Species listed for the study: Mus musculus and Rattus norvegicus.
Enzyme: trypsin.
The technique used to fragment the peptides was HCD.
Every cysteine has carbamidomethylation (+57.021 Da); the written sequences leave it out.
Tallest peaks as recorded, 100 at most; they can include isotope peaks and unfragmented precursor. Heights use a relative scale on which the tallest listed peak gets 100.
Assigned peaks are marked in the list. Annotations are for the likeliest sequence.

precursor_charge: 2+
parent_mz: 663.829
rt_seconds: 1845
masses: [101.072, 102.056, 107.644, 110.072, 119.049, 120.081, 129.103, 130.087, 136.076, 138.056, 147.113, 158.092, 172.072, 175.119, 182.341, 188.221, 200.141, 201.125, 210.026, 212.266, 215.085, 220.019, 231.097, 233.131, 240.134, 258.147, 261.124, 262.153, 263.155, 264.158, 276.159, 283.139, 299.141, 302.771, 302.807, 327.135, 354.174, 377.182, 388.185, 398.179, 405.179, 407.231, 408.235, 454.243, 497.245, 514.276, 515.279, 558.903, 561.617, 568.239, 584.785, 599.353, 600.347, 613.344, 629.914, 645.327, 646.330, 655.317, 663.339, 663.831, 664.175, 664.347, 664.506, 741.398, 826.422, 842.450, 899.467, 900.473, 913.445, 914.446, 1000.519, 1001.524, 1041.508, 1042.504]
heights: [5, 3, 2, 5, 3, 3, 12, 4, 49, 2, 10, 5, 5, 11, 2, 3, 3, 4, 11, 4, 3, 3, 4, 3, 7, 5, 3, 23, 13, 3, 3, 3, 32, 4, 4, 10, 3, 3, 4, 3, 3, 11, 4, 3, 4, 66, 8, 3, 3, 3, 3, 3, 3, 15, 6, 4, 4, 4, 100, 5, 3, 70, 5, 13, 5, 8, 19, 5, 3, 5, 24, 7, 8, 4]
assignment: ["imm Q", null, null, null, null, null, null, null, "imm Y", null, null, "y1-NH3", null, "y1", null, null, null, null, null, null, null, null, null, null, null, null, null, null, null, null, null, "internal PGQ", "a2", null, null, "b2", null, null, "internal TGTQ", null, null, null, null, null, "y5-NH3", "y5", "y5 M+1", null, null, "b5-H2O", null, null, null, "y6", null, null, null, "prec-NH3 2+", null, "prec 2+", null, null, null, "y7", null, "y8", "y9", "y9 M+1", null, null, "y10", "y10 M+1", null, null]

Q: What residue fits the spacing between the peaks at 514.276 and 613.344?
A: Measured gap 99.068 versus residue mass 99.068: a match to valine (V).

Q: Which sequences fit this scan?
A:
#1 YYTGTQVPGQGR [very strong]

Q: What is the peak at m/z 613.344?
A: m/z 613.344 = y6; the last 6 residues (VPGQGR), charge 1+.

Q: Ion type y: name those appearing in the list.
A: y1, y5, y6, y7, y8, y9 and y10.